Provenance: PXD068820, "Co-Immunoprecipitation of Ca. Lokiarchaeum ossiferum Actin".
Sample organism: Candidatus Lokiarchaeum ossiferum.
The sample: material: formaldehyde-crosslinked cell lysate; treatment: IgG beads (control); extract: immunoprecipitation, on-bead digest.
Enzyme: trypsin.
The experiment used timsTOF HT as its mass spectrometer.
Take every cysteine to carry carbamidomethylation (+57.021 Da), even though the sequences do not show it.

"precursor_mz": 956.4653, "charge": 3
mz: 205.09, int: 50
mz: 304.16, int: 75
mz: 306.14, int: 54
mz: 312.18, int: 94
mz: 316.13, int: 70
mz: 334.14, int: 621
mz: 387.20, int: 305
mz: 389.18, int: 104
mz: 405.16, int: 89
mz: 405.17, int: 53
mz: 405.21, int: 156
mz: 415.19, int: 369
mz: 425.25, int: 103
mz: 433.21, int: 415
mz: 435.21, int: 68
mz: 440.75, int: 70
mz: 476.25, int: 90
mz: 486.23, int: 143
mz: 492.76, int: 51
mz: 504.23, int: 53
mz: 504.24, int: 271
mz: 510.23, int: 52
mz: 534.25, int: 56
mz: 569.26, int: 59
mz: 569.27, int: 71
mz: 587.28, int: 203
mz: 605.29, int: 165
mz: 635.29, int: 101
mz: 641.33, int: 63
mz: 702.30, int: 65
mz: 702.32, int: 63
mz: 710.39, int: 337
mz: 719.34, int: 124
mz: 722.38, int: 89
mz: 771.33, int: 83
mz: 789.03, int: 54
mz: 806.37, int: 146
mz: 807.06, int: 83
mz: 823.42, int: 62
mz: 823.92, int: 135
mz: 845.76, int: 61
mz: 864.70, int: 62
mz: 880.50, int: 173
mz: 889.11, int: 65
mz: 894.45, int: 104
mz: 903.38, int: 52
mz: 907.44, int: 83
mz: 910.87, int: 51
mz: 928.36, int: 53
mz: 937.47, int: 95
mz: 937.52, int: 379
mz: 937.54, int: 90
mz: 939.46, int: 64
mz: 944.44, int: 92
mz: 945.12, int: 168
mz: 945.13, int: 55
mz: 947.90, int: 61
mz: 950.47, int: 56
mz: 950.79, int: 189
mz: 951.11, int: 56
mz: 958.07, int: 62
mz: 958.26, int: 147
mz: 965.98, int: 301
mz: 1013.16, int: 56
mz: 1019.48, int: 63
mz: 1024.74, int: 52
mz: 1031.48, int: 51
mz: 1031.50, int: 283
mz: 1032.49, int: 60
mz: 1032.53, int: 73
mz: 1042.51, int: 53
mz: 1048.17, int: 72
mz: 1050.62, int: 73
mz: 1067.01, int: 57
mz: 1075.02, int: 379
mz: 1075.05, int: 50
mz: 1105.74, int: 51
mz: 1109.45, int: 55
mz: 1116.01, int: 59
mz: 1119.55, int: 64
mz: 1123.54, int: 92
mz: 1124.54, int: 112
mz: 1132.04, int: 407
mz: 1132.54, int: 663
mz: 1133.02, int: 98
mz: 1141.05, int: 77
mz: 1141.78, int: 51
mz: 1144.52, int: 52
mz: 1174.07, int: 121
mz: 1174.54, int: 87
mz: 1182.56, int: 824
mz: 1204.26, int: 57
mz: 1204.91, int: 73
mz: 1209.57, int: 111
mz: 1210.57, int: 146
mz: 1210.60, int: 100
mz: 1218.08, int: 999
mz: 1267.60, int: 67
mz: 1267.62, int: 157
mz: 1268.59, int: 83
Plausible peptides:
1. EGFVATNSMGDITTYDDIGGLGEVIHR, probability 0.99
Modifications: none
Elemental formula: C123H191N33O44S
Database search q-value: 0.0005
Protein: VCP-like ATPase (NEF87_005018, A0ABY6HYW3)
Location: 195-221
Measured neutral mass: 2866.374 Da
Stretches of unproven order: E1-F3, T13-D17, G20-L21, G22-V24, H26-R27
Assigned peaks: 304.16 (int. GFV), 306.14 (a3), 312.18 (y2), 316.13 (b3-H2O), 334.14 (b3), 405.21 (a4), 415.19 (b4-H2O), 425.25 (y3), 433.21 (b4), 440.75 (y8++), 476.25 (a5), 486.23 (b5-H2O), 504.24 (b5), 587.28 (b6-H2O), 605.29 (b6), 702.30 (b7-NH3), 710.39 (y6), 719.34 (b7), 806.37 (b8), 823.42 (y15++), 880.50 (y8), 937.47 (y17++), 937.52 (y9), 950.47 (precursor-H2O+++), 950.79 (precursor-NH3+++), 965.98 (y18++), 1031.50 (y19++), 1050.62 (y10), 1075.02 (y20++), 1109.45 (b11), 1123.54 (y21-NH3++), 1132.04 (y21++), 1132.54 (y21++ M+1), 1174.07 (y22-NH3++), 1182.56 (y22++), 1209.57 (y23-NH3++), 1218.08 (y23++), 1267.60 (y24++)